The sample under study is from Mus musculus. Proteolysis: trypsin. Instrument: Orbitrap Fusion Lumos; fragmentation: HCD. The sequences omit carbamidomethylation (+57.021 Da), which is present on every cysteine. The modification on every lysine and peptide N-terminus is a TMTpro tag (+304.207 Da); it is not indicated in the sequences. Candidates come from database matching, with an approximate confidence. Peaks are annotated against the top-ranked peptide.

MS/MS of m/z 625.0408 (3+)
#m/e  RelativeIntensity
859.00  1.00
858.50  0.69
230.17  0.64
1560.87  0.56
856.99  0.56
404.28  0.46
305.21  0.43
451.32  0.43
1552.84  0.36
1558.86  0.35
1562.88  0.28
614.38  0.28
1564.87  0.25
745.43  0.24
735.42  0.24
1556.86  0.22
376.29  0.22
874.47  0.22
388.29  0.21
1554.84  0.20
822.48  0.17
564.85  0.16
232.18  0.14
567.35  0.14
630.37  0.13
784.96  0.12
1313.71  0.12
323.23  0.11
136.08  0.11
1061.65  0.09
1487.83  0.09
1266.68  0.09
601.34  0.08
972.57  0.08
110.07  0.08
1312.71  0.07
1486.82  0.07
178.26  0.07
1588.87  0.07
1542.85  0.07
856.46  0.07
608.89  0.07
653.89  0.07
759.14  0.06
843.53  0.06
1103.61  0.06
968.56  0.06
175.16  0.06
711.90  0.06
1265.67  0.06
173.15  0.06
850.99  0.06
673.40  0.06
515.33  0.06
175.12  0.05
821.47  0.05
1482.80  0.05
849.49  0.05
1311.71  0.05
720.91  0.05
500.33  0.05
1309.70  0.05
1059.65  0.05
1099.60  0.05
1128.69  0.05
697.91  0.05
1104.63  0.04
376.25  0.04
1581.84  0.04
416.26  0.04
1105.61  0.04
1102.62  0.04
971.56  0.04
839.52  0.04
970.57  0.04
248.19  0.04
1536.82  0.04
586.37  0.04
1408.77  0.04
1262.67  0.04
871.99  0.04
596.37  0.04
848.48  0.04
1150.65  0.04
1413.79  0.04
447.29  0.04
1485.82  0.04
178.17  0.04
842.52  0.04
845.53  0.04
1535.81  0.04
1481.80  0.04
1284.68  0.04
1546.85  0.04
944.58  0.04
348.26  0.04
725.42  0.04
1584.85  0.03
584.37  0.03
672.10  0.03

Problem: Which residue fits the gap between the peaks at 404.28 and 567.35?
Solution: Here the gap is 163.07, a match for tyrosine (Y) with its residue mass of 163.06.

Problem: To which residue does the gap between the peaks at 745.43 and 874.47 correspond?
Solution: The peaks are 129.04 apart, matching glutamate (E) with residue mass 129.04.

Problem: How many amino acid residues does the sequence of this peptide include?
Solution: Peptide length = 7 residues.

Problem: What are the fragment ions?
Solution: 451.32 y1 +K; 614.38 y2 +Y; 745.43 y3 +M; 874.47 y4 +E; 653.89 y5^2+ +K; 735.42 y6^2+ +Y; 404.28 b1 +V; 567.35 b2 +Y; 500.33 b3^2+ +K; 1128.69 b4 +E; 564.85 b4^2+; 630.37 b5^2+ +M; 711.90 b6^2+ +Y; 596.37 y2-18; 856.46 y4-18; 376.29 a1; 725.42 internal-YKE; 136.08 immonium Y; 305.21 tag ion

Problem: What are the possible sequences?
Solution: VYKEMYK
Certainty: 0.99
Also possible: none in contention

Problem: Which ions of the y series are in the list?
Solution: y1, y2, y3, y4, y5 and y6.

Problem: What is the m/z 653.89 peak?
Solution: Peak m/z 653.89 -> y5^2+: the last 5 residues (KEMYK), charge 2+.

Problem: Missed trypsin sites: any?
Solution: 1 missed, following K3.